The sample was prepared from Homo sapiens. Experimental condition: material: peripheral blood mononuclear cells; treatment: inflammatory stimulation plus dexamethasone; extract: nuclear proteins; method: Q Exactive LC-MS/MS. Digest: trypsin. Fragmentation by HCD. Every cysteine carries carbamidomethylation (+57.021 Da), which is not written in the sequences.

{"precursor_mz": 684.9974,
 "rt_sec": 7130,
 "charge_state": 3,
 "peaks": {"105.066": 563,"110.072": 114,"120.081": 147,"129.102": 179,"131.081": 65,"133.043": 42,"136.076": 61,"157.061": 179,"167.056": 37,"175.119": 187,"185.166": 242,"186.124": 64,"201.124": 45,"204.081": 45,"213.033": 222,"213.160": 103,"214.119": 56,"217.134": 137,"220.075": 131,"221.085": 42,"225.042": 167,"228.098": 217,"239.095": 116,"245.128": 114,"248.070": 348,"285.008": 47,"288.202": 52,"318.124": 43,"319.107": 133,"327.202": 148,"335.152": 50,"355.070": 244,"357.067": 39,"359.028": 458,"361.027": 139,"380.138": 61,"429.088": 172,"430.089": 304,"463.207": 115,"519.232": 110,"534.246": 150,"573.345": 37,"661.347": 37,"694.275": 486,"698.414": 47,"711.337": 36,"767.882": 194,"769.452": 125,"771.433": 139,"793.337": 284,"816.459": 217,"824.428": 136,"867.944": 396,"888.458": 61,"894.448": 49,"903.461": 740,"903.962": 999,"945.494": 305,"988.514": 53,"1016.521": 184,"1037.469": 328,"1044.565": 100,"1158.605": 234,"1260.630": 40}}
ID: SCASLLRVEPFVCAQCR
Confidence: 99%
Lower-ranked matches: none close
PTMs: only the fixed ones
Molecular formula: C85H141N27O26S3
Precursor mass error: +0.0 ppm
Backbone bonds with an ion: 12 of 16
Organism: Homo sapiens
Order not shown by the fragments: S1-C2, R7-E9, P10-F11
Fragment annotation: y1 175.119 | y2 335.152 | y3 463.207 | y4 534.246 | y5 694.275 | y6 793.337 | y8 1037.469 | y11^2+ 711.337 | y12^2+ 767.882 | y13^2+ 824.428 | y14^2+ 867.944 | y15^2+ 903.461 | b2 248.070 | b3 319.107 | b9 1016.521 | b11 1260.630 | y2-NH3 318.124 | y15-H2O^2+ 894.448 | a2 220.075 | imm F 120.081 | imm C(cam) 133.043 | y15^2+ 13C 903.962